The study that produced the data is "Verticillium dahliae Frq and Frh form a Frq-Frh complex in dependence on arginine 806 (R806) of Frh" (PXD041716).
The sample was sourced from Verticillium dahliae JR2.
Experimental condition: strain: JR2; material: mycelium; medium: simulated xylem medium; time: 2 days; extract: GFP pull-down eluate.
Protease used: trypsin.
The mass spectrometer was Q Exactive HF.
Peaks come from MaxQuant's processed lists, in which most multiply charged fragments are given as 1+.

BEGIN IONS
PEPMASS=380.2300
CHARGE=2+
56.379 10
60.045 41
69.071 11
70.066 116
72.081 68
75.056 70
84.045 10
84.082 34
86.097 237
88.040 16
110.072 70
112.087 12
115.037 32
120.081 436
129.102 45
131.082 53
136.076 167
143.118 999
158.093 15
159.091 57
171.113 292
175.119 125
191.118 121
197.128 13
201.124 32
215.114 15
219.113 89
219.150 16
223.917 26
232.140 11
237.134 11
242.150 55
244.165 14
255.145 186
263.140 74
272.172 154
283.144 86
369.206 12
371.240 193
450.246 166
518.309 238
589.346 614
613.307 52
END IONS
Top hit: GIAFVPR (99%)
Modifications: none
Chemical formula: C36H58N10O8
Error: +2.0 ppm
Matched intensity: 78%
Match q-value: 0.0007
Residues whose order the peaks leave open: G1-I2
Fragment annotation: Imm-P 70.066, Imm-V 72.081, Imm-L/I 86.097, Imm-R-NH3 112.087, Imm-F 120.081, a_2 143.118, y_1-NH3 158.093, b_2 171.113, y_1 175.119, internal-AF-CO 191.118, internal-VP 197.128, internal-AF 219.113, b_3 242.150, y_2-NH3 255.145, y_2 272.172, y_3 371.240, y_4 518.309, y_5 589.346